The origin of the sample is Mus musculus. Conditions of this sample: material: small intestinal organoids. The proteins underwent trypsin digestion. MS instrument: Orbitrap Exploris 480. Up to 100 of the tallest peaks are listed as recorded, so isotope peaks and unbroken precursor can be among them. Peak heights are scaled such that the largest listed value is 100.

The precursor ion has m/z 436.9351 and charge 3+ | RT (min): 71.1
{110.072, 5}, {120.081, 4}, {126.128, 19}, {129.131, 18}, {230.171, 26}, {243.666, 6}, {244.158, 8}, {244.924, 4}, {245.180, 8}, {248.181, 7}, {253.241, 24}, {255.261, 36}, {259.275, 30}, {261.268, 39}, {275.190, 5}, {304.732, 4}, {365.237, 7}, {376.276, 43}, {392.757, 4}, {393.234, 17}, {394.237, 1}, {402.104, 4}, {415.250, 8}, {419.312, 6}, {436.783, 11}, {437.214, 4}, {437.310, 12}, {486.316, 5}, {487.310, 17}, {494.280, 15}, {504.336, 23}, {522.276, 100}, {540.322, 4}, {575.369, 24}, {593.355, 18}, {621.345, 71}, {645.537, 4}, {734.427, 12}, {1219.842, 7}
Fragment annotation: 126.128 = tag reporter | 129.131 = tag reporter | 230.171 = cleaved tag | 244.158 = y2-NH3^2 | 365.237 = a1 | 376.276 = y1 | 393.234 = b1 | 394.237 = b1 isotope | 487.310 = y2-NH3 | 494.280 = a2 | 504.336 = y2 | 522.276 = b2 | 575.369 = y3 | 593.355 = a3 | 621.345 = b3 | 734.427 = b4
First choice: (tmt)-YEVLAQK(tmt)
How sure: confident
Calculated mass: 1307.7855 Da
Share of listed intensity explained: 63%
Bonds covered: 6 of 6
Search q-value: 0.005
Source protein: Keratin, type I cytoskeletal 20 (Krt20, Q9D312)
Precursor neutral mass: 1307.783 Da